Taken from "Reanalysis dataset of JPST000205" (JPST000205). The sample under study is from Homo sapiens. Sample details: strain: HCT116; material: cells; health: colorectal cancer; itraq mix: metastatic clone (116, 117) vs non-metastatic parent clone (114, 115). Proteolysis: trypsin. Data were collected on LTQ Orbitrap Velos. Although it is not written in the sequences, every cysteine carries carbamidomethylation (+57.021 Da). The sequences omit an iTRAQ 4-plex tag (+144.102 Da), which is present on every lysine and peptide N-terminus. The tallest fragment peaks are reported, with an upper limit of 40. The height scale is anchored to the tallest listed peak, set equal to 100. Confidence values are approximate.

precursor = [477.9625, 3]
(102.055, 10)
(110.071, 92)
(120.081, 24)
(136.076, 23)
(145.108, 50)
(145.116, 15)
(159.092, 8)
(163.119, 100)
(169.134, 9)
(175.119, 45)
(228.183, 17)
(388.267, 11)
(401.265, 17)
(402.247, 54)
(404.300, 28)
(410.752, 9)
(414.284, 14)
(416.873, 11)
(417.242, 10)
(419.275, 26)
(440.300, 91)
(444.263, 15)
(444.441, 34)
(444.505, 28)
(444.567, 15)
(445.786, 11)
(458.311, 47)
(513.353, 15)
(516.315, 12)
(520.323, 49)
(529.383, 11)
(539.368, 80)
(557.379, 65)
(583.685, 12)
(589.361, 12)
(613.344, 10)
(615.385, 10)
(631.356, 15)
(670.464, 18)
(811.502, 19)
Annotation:
401.265	y2-H2O
402.247	y2-NH3
419.275	y2
440.300	b3-H2O
458.311	b3
520.323	y3
529.383	a4
539.368	b4-H2O
557.379	b4
631.356	y4-NH3
670.464	b5
Suggested sequence: VLTVINQTQK
How sure: 0.99
Modified residues: only the fixed ones; Theoretical neutral mass: 1430.8700 Da; Error: -3.1 ppm; Explained intensity: 41%; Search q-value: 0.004; Source protein: Large ribosomal subunit protein uL29 (RPL35, P42766); Location: 57-66; Species: Homo sapiens; Neutral mass: 1430.866 Da